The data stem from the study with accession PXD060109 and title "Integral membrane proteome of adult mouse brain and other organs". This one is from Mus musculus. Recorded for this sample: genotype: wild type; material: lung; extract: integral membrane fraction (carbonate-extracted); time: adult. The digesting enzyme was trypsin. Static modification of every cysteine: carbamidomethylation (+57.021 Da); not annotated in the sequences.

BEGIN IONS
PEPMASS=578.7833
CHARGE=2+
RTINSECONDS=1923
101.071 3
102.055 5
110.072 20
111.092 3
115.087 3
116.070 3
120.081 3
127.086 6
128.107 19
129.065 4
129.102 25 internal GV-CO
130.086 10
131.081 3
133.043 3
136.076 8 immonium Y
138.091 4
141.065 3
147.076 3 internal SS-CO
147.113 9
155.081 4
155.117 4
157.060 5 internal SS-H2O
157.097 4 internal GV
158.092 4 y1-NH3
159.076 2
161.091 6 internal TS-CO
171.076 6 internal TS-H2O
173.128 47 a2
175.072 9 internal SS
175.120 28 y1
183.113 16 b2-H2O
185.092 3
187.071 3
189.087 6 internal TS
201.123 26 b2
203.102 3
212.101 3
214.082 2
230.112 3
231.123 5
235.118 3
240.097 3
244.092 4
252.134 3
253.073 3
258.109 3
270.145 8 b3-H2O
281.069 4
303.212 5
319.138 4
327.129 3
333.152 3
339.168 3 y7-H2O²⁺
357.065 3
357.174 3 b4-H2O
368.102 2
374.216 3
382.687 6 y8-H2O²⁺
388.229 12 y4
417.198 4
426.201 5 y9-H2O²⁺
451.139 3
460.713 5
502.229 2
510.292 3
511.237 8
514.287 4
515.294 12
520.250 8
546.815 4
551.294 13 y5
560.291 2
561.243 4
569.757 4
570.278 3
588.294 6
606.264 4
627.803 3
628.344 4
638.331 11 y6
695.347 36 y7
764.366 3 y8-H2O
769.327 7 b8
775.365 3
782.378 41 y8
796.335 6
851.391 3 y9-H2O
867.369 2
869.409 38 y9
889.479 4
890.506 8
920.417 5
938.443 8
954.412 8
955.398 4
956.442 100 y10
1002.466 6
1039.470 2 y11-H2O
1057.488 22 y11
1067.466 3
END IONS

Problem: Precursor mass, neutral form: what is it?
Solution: 1155.552 Da, found by subtracting 1.00728 from the m/z and multiplying the difference by 2.

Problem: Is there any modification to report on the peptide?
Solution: The answer is no.

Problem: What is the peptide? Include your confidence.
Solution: VTSSSGSYGGVR
Estimated confidence: secure, 99%

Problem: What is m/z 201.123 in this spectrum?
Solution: Identity of m/z 201.123: b2 - the first 2 residues (VT), charge 1+.

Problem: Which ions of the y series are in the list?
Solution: y1, y4, y5, y6, y7, y8, y9, y10 and y11.

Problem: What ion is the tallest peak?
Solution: m/z 956.442 is due to y10, that is, the last 10 residues (SSSGSYGGVR), charge 1+.